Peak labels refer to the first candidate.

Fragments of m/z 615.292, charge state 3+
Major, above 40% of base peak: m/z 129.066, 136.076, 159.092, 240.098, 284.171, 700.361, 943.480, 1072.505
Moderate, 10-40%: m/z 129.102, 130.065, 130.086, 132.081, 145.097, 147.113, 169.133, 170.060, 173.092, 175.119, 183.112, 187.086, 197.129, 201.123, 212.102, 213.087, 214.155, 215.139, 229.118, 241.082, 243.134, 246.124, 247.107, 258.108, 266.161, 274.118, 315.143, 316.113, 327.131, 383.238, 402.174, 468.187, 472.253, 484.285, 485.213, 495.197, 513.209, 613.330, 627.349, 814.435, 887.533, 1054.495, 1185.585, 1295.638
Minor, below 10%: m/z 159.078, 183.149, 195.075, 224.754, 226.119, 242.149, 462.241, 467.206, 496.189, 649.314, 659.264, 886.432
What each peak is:
147.113	y1
284.171	y2
383.238	y3
484.285	y4
613.330	y5
700.361	y6
886.432	y7
1072.505	y9
1185.585	y10
258.108	b2
129.102	y1-H2O
130.086	y1-NH3
266.161	y2-H2O
1054.495	y9-H2O
1295.638	y11-H2O
240.098	b2-H2O
241.082	b2-NH3
327.131	b3-H2O
513.209	b4-H2O
183.112	internal-TV-H2O
201.123	internal-TV
214.155	internal-QI-CO
215.139	internal-IE-CO
242.149	internal-QI
243.134	internal-IE
246.124	internal-SW-CO
274.118	internal-SW
315.143	internal-WQ
402.174	internal-QSW
159.092	imm W
Sequence: EQSWQIEGWSETVHK [very strong]
Mods: none
Elemental formula: C82H118N22O27
Theoretical neutral mass: 1842.8537 Da
Explained intensity: 55%
Backbone bonds with an ion: 10 of 14
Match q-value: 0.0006
From protein: NIPSNAP domain-containing protein (BJF96_g5363, A0A2J8C343)
Position in protein: 293-307
Organism: Verticillium dahliae
Observed mass: 1842.854 Da
Stretches of unproven order: E1-Q2, S3-Q5, E7-G8

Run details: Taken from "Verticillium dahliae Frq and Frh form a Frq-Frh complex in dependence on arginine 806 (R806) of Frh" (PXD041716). organism=Verticillium dahliae JR2. Conditions of this sample: strain: JR2; material: mycelium; medium: simulated xylem medium; time: 2 days; extract: GFP pull-down eluate. Proteins were cut into peptides with trypsin. Recorded on Q Exactive HF. Fragment m/z values are singly charged equivalents where a charge could be assigned, and as recorded otherwise.